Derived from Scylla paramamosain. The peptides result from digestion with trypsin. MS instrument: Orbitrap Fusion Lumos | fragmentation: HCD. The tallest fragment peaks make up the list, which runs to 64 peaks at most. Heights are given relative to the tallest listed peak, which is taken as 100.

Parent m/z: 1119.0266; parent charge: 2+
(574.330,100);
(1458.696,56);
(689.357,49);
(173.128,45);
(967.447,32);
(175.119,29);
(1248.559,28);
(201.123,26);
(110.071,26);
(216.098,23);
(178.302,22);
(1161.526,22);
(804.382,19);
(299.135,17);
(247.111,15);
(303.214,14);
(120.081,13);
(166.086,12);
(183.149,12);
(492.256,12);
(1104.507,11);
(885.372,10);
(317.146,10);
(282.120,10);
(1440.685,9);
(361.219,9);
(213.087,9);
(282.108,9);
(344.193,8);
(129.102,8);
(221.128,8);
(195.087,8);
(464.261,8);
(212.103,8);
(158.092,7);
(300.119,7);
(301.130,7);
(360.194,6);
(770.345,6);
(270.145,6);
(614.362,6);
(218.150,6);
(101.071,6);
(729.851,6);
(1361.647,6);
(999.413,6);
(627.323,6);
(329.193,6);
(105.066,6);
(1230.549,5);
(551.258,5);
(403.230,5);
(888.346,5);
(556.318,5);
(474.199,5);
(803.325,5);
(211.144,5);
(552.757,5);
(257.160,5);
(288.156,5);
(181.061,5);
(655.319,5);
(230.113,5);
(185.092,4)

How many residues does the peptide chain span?
Residue count: 21.

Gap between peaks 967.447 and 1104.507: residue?
The two peaks differ by 137.060; this matches histidine (H), residue mass 137.059.

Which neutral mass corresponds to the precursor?
Multiplying (m/z − 1.00728) by 2 gives a neutral mass of 2236.039 Da.

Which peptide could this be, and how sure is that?
1. SLSQTFDPLSGHYDDGGVSVR, 0.99

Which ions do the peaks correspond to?
  101.071 imm Q
  110.071 imm H
  120.081 imm F
  158.092 y1-NH3
  173.128 a2
  175.119 y1
  183.149 int PL-CO
  185.092 int DP-CO
  195.087 int GH
  201.123 b2
  211.144 int PL
  212.103 int QT-H2O
  213.087 int DP
  216.098 int SQ
  230.113 int QT
  257.160 y2-NH3
  270.145 b3-H2O
  282.120 int SGH
  288.156 b3
  299.135 int SQT-H2O
  301.130 int HY
  317.146 int SQT
  344.193 y3-NH3
  361.219 y3
  492.256 int PLSGH
  552.757 y10++
  556.318 y6-H2O
  574.330 y6
  655.319 int PLSGHY
  689.357 y7
  729.851 y14++
  804.382 y8
  967.447 y9
  1104.507 y10
  1161.526 y11
  1230.549 y12-H2O
  1248.559 y12
  1361.647 y13
  1440.685 y14-H2O
  1458.696 y14

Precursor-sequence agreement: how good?
The m/z calculates to 1119.0271, so the error is -0.4 ppm.

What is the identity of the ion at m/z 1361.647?
Peak m/z 1361.647 -> y13: the last 13 residues (LSGHYDDGGVSVR), charge 1+.

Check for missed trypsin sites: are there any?
No missed sites.

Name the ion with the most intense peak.
You are looking at y6 at m/z 574.330, which corresponds to the last 6 residues (GGVSVR), charge 1+.